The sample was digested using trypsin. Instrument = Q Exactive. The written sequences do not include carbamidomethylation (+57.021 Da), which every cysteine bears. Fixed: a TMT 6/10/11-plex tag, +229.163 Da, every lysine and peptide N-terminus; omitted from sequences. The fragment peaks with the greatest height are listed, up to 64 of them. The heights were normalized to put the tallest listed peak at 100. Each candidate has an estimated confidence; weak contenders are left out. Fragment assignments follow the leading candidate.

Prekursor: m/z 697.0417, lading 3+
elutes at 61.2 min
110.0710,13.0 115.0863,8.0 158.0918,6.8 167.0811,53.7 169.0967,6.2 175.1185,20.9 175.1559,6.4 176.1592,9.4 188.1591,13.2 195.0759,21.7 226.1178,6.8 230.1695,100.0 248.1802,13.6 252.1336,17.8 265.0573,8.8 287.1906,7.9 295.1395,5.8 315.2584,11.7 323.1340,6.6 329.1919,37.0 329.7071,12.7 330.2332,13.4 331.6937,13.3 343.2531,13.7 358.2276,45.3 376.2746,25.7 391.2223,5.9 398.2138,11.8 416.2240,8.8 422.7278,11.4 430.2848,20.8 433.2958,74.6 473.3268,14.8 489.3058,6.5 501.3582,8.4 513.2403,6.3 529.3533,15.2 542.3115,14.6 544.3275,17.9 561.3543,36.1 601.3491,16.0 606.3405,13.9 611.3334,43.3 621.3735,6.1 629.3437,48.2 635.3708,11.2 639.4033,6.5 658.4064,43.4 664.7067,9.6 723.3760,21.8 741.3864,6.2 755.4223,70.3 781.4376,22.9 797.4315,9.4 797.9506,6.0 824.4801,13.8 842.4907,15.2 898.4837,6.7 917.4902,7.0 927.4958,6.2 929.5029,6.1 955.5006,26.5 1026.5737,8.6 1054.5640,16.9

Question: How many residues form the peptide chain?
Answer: Its length is 17 residues.

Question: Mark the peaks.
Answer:
y(1) 376.2746
y(2) 433.2958
y(3) 561.3543
y(4) 658.4064
y(4)(2+) 329.7071
b(1) 287.1906
b(2) 358.2276
b(4) 542.3115
b(5) 629.3437
b(7) 797.4315
b(8) 898.4837
b(9) 955.5006
b(10) 1054.5640
y(3)-NH3 544.3275
y(6)-H3PO4 824.4801
b(5)-H2O 611.3334
a(2) 330.2332
a(5) 601.3491
a(10) 1026.5737
whole tag 230.1695

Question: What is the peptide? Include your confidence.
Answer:
1. GAPSSPATGVLPS[+79.9663]PQGK	confident, 99%

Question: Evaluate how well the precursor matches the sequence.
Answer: Against the calculated m/z of 697.0413, the error is +0.5 ppm.